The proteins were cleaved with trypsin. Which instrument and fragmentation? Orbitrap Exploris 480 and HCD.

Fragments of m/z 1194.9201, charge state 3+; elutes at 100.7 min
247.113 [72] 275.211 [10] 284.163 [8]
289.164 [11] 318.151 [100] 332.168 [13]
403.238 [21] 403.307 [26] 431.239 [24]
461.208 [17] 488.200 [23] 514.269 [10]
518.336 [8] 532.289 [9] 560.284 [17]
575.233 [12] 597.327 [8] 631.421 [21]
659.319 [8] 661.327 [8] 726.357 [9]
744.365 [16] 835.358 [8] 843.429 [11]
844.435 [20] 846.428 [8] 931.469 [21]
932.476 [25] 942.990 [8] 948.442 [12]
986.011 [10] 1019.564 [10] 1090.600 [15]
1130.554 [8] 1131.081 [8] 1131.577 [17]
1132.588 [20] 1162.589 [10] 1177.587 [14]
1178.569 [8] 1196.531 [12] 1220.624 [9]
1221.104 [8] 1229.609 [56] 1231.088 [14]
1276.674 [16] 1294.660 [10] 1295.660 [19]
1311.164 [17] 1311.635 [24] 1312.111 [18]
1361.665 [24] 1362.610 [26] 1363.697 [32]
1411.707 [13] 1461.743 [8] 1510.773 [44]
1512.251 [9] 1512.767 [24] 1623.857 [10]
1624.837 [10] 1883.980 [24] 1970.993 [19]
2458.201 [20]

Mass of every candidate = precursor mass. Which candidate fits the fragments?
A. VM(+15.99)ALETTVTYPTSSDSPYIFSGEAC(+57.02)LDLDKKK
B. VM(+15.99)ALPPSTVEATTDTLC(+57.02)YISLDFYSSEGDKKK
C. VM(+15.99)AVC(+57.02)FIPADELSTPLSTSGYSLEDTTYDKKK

Answer: A
The number of matched b and y ions is 23 for A, 6 for B and 5 for C.

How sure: firm
Fragment assignments: b(2) = 247.113, y(2) = 275.211, b(3) = 318.151, int(M(+15.99)AL) = 332.168, a(4) = 403.238, y(3) = 403.307, b(4) = 431.239, int(M(+15.99)ALE) = 461.208, int(PTSSD) = 488.200, y(4) = 518.336, a(5) = 532.289, b(5) = 560.284, int(PTSSDS) = 575.233, b(6)-CH4SO = 597.327, y(5) = 631.421, b(6) = 661.327, b(7)-H2O = 744.365, b(8)-H2O = 843.429, y(17)^2 = 986.011, y(8) = 1019.564, y(9) = 1090.600, y(20)^2 = 1130.554, y(22)-NH3^2 = 1221.104, y(22)^2 = 1229.609, y(11) = 1276.674, y(24)^2 = 1361.665, y(12) = 1363.697, y(26)^2 = 1461.743, y(13) = 1510.773, y(27)^2 = 1512.251, y(14) = 1623.857, y(16) = 1883.980, y(17) = 1970.993, y(22) = 2458.201